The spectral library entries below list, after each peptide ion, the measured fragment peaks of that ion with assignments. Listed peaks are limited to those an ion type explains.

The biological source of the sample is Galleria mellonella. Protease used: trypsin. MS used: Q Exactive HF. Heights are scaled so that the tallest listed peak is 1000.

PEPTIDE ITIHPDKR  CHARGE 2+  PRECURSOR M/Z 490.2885
215.140 ... 159 "b2"
251.152 ... 120 "int IH"
303.215 ... 1000 "y2"
326.682 ... 279 "y5²⁺"
341.183 ... 130 "int PDK"
433.749 ... 128 "y7²⁺"
465.278 ... 88 "b4"
498.272 ... 108 "y4-NH3"
515.297 ... 622 "y4"
652.355 ... 297 "y5"
677.358 ... 106 "b6"
765.438 ... 236 "y6"
Confidence in the match: confident

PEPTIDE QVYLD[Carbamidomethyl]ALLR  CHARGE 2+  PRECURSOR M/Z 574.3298
200.140 ... 350 "a2"
210.124 ... 162 "b2-H2O"
211.108 ... 33 "b2-NH3"
228.135 ... 102 "b2"
244.093 ... 61 "int D[Carbamidomethyl]A"
271.176 ... 53 "y2-NH3"
286.140 ... 49 "int LD[Carbamidomethyl]"
288.204 ... 96 "y2"
357.178 ... 110 "int LD[Carbamidomethyl]A"
373.188 ... 87 "b3-H2O"
374.169 ... 56 "b3-NH3"
401.287 ... 70 "y3"
449.206 ... 77 "int YLD[Carbamidomethyl]"
470.263 ... 35 "int LD[Carbamidomethyl]AL"
472.326 ... 208 "y4"
520.242 ... 34 "int YLD[Carbamidomethyl]A"
565.324 ... 196 "prec-H2O²⁺"
627.344 ... 48 "y5-NH3"
644.374 ... 652 "y5"
658.322 ... 29 "b5-H2O"
729.364 ... 41 "b6-H2O"
757.459 ... 472 "y6"
903.488 ... 41 "y7-NH3"
920.522 ... 1000 "y7"
1019.596 ... 59 "y8"
Confidence in the match: fairly confident

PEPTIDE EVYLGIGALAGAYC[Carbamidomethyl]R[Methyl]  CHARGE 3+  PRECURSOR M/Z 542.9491
201.124 ... 277 "a2"
229.118 ... 61 "b2"
235.108 ... 223 "int AY"
242.150 ... 90 "int IGA"
249.160 ... 74 "int YL-CO"
277.153 ... 57 "int YL"
332.139 ... 64 "y2-NH3"
334.176 ... 67 "int YLG"
349.166 ... 59 "y2"
374.172 ... 121 "b3-H2O"
487.257 ... 79 "b4-H2O"
512.227 ... 218 "y3"
562.286 ... 59 "b5"
583.266 ... 176 "y4"
623.260 ... 50 "y5-NH3"
640.289 ... 1000 "y5"
711.326 ... 592 "y6"
714.380 ... 112 "b7-H2O"
732.390 ... 121 "b7"
785.425 ... 82 "b8-H2O"
803.427 ... 125 "b8"
824.413 ... 123 "y7"
952.465 ... 142 "y9"
Confidence in the match: fairly confident

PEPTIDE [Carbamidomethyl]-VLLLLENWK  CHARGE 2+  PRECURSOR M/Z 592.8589
227.176 ... 133 "int LL"
242.187 ... 1000 "a2"
243.135 ... 71 "int LE"
244.093 ... 49 "int EN"
270.181 ... 339 "b2"
333.193 ... 141 "y2"
340.259 ... 61 "int LLL"
357.178 ... 108 "int LEN"
383.266 ... 173 "b3"
430.213 ... 51 "y3-NH3"
447.236 ... 184 "y3"
469.304 ... 43 "int LLLE"
496.351 ... 31 "b4"
576.278 ... 167 "y4"
689.366 ... 206 "y5"
802.446 ... 329 "y6"
898.502 ... 37 "y7-NH3"
915.530 ... 507 "y7"
1028.608 ... 98 "y8"
Confidence in the match: fairly confident